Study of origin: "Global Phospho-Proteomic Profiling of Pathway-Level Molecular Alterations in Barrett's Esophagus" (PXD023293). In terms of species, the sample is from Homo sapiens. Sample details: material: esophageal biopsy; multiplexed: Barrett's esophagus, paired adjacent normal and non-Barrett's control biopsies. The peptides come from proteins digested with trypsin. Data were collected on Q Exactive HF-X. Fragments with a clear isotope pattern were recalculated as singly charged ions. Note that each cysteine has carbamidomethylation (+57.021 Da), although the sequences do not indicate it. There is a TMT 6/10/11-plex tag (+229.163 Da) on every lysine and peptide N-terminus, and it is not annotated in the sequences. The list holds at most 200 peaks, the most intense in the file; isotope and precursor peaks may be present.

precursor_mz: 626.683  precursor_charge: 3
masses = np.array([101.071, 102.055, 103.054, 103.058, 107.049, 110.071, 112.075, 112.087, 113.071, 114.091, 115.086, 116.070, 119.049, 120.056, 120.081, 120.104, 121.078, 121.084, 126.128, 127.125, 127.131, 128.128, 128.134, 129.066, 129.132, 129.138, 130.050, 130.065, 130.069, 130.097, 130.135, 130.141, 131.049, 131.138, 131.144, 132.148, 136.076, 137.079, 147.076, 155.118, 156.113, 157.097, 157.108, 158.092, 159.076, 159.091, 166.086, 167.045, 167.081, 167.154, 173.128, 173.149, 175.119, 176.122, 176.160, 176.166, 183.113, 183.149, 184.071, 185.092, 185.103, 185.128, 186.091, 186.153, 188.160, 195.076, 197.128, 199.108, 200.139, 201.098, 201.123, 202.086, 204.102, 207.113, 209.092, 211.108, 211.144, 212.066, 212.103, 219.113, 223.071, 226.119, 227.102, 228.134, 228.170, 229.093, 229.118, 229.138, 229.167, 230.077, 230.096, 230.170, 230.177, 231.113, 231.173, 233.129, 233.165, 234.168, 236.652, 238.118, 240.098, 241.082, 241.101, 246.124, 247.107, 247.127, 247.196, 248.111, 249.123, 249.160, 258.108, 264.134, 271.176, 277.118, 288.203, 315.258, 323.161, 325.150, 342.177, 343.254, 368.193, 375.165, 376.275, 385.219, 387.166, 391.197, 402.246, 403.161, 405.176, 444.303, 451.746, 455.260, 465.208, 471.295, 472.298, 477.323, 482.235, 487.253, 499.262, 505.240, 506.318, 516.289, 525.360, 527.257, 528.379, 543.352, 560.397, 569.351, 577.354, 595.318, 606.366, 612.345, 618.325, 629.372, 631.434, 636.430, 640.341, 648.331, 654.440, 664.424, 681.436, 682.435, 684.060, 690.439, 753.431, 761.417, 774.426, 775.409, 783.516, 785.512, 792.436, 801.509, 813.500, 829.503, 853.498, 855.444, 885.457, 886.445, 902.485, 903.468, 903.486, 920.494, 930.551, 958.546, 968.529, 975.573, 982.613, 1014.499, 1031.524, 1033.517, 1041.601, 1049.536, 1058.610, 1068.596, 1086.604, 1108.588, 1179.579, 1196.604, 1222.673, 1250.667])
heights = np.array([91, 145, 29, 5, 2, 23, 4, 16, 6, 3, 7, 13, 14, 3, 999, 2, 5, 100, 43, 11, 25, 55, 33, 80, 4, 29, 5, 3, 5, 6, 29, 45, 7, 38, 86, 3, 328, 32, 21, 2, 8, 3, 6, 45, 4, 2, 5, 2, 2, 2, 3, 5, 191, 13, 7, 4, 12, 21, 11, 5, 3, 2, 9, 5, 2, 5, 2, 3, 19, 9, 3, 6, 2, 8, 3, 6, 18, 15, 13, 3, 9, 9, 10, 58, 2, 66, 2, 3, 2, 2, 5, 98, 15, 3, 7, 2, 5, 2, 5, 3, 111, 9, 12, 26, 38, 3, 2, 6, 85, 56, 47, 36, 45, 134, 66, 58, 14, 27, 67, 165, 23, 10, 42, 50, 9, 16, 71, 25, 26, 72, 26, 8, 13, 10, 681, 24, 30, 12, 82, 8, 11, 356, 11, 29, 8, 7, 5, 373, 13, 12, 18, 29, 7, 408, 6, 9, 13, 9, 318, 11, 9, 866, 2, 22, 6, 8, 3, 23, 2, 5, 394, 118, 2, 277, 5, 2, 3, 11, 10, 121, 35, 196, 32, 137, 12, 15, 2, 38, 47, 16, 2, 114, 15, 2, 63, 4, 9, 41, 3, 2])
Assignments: 175.119 -> y1, 288.203 -> y2, 402.246 -> y3, 516.289 -> y4, 629.372 -> y5, 792.436 -> y6, 920.494 -> y7, 1049.536 -> y8, 1196.604 -> y9, 343.254 -> b1, 472.298 -> b2, 569.351 -> b3, 682.435 -> b4, 829.503 -> b5, 958.546 -> b6, 1086.604 -> b7, 157.108 -> y1-H2O, 158.092 -> y1-NH3, 271.176 -> y2-NH3, 385.219 -> y3-NH3, 499.262 -> y4-NH3, 612.345 -> y5-NH3, 775.409 -> y6-NH3, 903.468 -> y7-NH3, 1031.524 -> y8-H2O, 1179.579 -> y9-NH3, 664.424 -> b4-H2O, 1068.596 -> b7-H2O, 315.258 -> a1, 444.303 -> a2, 654.440 -> a4, 801.509 -> a5, 930.551 -> a6, 1058.610 -> a7, 183.149 -> internal PL-CO, 199.108 -> internal EP-CO, 200.139 -> internal IN-CO, 201.098 -> internal NN-CO, 209.092 -> internal EP-H2O, 211.144 -> internal PL, 227.102 -> internal EP, 228.134 -> internal IN, 229.093 -> internal NN, 240.098 -> internal EQ-H2O, 249.123 -> internal FE-CO, 258.108 -> internal EQ, 277.118 -> internal FE, 342.177 -> internal INN, 387.166 -> internal FEQ-H2O, 391.197 -> internal YIN, 405.176 -> internal FEQ, 455.260 -> internal INNL, 487.253 -> internal EPLF, 505.240 -> internal YINN, 101.071 -> immonium Q, 102.055 -> immonium E, 112.087 -> immonium R-NH3, 120.081 -> immonium F, 136.076 -> immonium Y, 230.170 -> intact tag, 126.128 -> reporter ion, 127.125 -> reporter ion, 127.131 -> reporter ion, 128.128 -> reporter ion, 128.134 -> reporter ion, 129.132 -> reporter ion, 129.138 -> reporter ion, 130.135 -> reporter ion, 130.141 -> reporter ion, 131.138 -> reporter ion, 131.144 -> reporter ion, 103.058 -> immonium E isotope, 121.084 -> immonium F isotope, 132.148 -> reporter ion isotope, 137.079 -> immonium Y isotope, 176.122 -> y1 isotope, 231.173 -> intact tag isotope, 241.101 -> internal EQ-H2O isotope
Shortlist:
* LEPLFEQYINNLR [almost certain, 99%]
Theoretical neutral mass: 1877.0250 Da
Intensity explained: 87%
Bonds covered: 12 of 12
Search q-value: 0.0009
Cleavage: one end was not made by the enzyme
Stretches of unproven order: none